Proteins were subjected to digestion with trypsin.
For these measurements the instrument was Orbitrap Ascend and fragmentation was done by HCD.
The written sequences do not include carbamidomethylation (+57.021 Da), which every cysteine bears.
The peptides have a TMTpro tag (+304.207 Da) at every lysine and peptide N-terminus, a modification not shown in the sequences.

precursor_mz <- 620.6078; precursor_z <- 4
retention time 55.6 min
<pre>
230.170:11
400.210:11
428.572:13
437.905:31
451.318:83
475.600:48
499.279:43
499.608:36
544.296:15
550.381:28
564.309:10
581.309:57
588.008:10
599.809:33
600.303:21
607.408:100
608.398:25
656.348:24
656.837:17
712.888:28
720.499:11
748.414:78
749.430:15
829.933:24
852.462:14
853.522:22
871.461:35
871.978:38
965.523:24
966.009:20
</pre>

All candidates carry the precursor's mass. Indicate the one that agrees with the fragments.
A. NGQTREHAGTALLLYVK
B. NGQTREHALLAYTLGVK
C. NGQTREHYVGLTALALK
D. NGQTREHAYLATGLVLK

B

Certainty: 0.99
Fragment annotation:
- 400.210: b(8)+++
- 437.905: b(9)+++
- 451.318: y(1)+
- 475.600: b(10)+++
- 499.279: b(11)+++
- 550.381: y(2)+
- 599.809: b(8)++
- 607.408: y(3)+
- 656.348: b(9)++
- 712.888: b(10)++
- 720.499: y(4)+
- 748.414: b(11)++
- 871.461: b(13)-H2O++
- 965.523: b(15)++